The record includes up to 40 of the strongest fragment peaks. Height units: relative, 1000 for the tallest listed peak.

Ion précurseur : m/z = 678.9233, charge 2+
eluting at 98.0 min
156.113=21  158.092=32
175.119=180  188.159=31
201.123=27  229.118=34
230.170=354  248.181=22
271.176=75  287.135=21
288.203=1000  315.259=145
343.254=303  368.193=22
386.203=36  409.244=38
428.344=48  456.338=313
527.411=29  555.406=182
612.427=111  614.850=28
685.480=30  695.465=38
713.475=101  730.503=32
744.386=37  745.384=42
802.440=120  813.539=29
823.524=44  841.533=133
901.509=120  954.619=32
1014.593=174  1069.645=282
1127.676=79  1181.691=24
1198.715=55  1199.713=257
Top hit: (tmt)-LLVGTQIDLR (confident, 99%)
Mods: a TMT 6/10/11-plex tag on the N-terminus
Chemical formula: C58[13C]4H110N15[15N]O17
Precursor mass error: -1.4 ppm
Share of listed intensity explained: 85%
Bonds covered: 9 of 9
Taxon: Mus musculus
Observed mass: 1355.832 Da
Assigned peaks: 158.092 [y1-17], 175.119 [y1], 201.123 [internal ID-28], 229.118 [internal ID], 230.170 [whole tag], 271.176 [y2-17], 287.135 [internal GTQ], 288.203 [y2], 315.259 [a1], 343.254 [b1], 386.203 [y3-17], 428.344 [a2], 456.338 [b2], 527.411 [a3], 555.406 [b3], 612.427 [b4], 685.480 [a5], 695.465 [b5-18], 713.475 [b5], 802.440 [y7], 813.539 [a6], 823.524 [b6-18], 841.533 [b6], 901.509 [y8], 954.619 [b7], 1014.593 [y9], 1069.645 [b8]

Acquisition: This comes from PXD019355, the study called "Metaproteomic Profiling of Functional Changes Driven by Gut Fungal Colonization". Sample: Mus musculus. Experimental condition: material: jejunal tissue. Digestion protease: trypsin. Measured on Orbitrap Fusion Lumos (HCD).